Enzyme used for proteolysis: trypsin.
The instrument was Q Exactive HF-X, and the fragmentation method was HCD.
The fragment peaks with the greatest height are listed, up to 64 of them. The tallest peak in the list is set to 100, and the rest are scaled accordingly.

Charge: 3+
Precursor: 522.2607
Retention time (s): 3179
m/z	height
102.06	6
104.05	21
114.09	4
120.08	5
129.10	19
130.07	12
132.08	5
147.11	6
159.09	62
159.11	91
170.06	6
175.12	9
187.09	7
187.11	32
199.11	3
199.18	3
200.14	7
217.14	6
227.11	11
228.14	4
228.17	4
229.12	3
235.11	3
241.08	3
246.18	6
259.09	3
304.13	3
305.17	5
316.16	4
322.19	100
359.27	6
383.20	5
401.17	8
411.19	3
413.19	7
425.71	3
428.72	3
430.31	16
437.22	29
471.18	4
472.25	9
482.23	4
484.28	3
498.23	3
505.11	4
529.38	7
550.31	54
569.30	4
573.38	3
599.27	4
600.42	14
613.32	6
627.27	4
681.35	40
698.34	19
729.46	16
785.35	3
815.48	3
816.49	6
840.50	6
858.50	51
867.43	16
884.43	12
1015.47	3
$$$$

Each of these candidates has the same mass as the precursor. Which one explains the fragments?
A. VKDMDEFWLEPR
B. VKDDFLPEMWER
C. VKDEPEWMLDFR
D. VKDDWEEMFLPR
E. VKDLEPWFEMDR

C
Matching the b and y ions to the spectrum gives 2 for A, 2 for B, 12 for C, 2 for D and 2 for E.

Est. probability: 99%
Peak assignments:
imm(E): 102.06
imm(M): 104.05
imm(F): 120.08
imm(W): 159.09
y1: 175.12
internal EP-28: 199.11
internal EP: 227.11
b2: 228.17
internal LD: 229.12
y2-17: 305.17
y2: 322.19
internal PEW: 413.19
y6-17^2: 425.71
y3: 437.22
internal DEPE: 471.18
b4: 472.25
y4: 550.31
b5: 569.30
y5: 681.35
b6: 698.34
y6: 867.43
b7: 884.43
b8: 1015.47